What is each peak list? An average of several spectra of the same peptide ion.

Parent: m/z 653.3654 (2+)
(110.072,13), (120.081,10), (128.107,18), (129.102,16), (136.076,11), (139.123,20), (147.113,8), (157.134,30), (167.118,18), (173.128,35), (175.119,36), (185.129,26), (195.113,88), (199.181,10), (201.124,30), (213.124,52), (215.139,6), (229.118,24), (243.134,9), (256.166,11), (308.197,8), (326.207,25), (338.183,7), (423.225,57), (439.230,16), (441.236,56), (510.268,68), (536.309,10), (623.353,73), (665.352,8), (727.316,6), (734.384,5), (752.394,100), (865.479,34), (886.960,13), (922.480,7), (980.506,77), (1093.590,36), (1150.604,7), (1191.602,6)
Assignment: IVLMPELSTFR [99%]
Modified residues: none
Chemical formula: C60H100N14O16S
Calculated mass: 1304.7162 Da
Matched intensity: 40%
Source protein: Lengsin (LGSN, Q5TDP6)
Species: Homo sapiens
Residues whose order the peaks leave open: I1-V2, L3-P5, S8-F10
Ion assignments: 752.394 y6; 623.353 y5; 510.268 y4; 1093.590 y9; 175.119 y1; 173.128 int. LS-CO; 865.479 b8-H2O; 201.124 int. LS; 120.081 F immonium; 243.134 int. EL; 215.139 int. EL-CO; 734.384 y6-H2O

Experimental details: Source species: Homo sapiens. The data were collected using HCD fragmentation.